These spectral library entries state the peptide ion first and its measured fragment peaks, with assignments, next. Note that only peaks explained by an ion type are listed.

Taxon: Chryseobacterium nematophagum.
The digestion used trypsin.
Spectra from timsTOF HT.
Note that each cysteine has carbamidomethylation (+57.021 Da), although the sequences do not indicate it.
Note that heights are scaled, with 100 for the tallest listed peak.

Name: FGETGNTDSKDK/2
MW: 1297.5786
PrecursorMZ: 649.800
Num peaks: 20
390.235 3 y(3)
395.683 2 y(7)-NH3++
417.176 3 b(4)-H2O
435.182 2 b(4)
477.266 8 y(4)
483.228 5 y(9)++
567.748 2 b(11)-H2O++
592.303 2 y(5)
640.791 13 prec-H2O++
675.333 2 y(6)-H2O
693.339 9 y(6)
790.359 2 y(7)-NH3
807.381 10 y(7)
847.370 3 y(8)-NH3
864.407 20 y(8)
965.460 16 y(9)
1076.472 2 y(10)-H2O
1094.486 8 y(10)
1151.517 8 y(11)
1298.585 100 prec
Probability: 0.99

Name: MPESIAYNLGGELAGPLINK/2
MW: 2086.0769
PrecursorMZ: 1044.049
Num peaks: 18
261.157 26 y(2)
445.178 32 b(4)
530.264 27 a(5)
540.256 37 b(5)-H2O
558.262 35 b(5)
584.374 19 y(5)
629.292 44 b(6)
641.397 100 y(6)
712.435 55 y(7)
792.363 27 b(7)
1002.467 22 b(9)-NH3
1019.482 26 b(9)
1068.602 45 y(11)
1076.509 23 b(10)
1295.742 15 y(13)
1446.684 24 b(14)
1529.833 30 y(15)
1956.043 23 y(19)
Probability: 0.99

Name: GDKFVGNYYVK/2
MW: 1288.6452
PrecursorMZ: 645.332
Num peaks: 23
301.151 4 b(3)
335.135 6 internal GNY
409.249 12 y(3)
420.225 10 a(4)
430.207 26 b(4)-H2O
448.223 30 b(4)
498.202 7 internal GNYY
519.290 5 a(5)
529.281 6 b(5)-H2O
547.289 21 b(5)
572.309 13 y(4)
604.314 6 b(6)
636.333 4 prec-H2O++
636.823 13 prec-NH3++
686.351 8 y(5)
743.373 89 y(6)
842.442 100 y(7)
881.418 19 b(8)
989.510 84 y(8)
1027.452 5 b(9)-NH3
1117.605 32 y(9)
1143.547 4 b(10)
1232.639 5 y(10)
Probability: 0.99

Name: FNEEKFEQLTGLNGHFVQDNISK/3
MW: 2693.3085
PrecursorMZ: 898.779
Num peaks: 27
461.270 21 y(4)
520.201 16 b(4)
572.791 22 y(10)++
576.301 14 y(5)
704.349 18 y(6)
765.398 14 y(14)++
803.423 18 y(7)
946.444 14 b(16)++
950.502 20 y(8)
1052.471 16 b(8)
1087.572 17 y(9)
1217.097 15 y(21)++
1428.725 46 y(13)
1529.774 21 y(14)
1589.740 25 b(14)-H2O
1607.792 12 b(14)
1642.854 19 y(15)
1770.909 23 y(16)
1891.900 22 b(16)
1899.950 31 y(17)
2047.026 66 y(18)
2175.128 37 y(19)
2234.045 25 b(19)
2304.159 53 y(20)
2348.087 33 b(20)
2433.211 100 y(21)
2548.223 20 b(22)
Probability: 0.99